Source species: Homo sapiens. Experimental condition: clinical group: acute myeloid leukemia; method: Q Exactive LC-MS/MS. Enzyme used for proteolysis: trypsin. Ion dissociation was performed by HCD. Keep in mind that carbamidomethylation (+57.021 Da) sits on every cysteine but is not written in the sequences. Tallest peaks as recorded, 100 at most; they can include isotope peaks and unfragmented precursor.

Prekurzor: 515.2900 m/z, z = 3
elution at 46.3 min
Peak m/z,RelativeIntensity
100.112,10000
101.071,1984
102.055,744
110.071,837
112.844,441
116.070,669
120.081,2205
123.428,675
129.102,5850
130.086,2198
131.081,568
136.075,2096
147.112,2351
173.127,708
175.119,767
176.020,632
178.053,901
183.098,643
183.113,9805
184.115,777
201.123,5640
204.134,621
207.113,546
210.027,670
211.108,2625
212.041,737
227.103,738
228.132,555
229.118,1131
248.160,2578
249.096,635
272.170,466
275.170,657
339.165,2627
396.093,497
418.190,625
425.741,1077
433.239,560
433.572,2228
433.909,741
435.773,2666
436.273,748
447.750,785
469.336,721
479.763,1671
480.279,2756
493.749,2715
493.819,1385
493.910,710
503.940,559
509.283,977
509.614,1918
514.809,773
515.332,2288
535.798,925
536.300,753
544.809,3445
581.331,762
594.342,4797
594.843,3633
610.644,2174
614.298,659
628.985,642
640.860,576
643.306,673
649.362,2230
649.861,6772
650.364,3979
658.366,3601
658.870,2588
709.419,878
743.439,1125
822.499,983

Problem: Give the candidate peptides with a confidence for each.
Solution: EVQVEHIKAYVTK, 99%

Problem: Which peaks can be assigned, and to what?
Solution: 147.11 y1, 248.16 y2, 581.33 y5, 709.42 y6, 822.50 y7, 480.28 y8^2, 544.81 y9^2, 594.34 y10^2, 658.37 y11^2, 229.12 b2, 129.10 y1-H2O, 130.09 y1-NH3, 116.07 y2-NH3^2, 535.80 y9-H2O^2, 649.36 y11-H2O^2, 649.86 y11-NH3^2, 211.11 b2-H2O, 339.17 b3-H2O, 102.06 a1, 201.12 a2, 509.28 precursor-H2O^3, 509.61 precursor-NH3^3, 228.13 int VQ, 101.07 imm(Q), 110.07 imm(H), 136.08 imm(Y), 536.30 y9-H2O^2 M+1, 594.84 y10^2 M+1, 650.36 y11-NH3^2 M+1, 658.87 y11^2 M+1

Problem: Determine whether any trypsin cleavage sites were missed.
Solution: 1, namely after K8.

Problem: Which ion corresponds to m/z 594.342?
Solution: Identity of m/z 594.342: y10^2 - the last 10 residues (VEHIKAYVTK), charge 2+.

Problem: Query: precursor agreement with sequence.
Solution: That is an error of +4.9 ppm, since the calculated m/z is 515.2875.

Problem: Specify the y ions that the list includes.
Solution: y1, y2, y5, y6, y7, y8, y9, y10 and y11.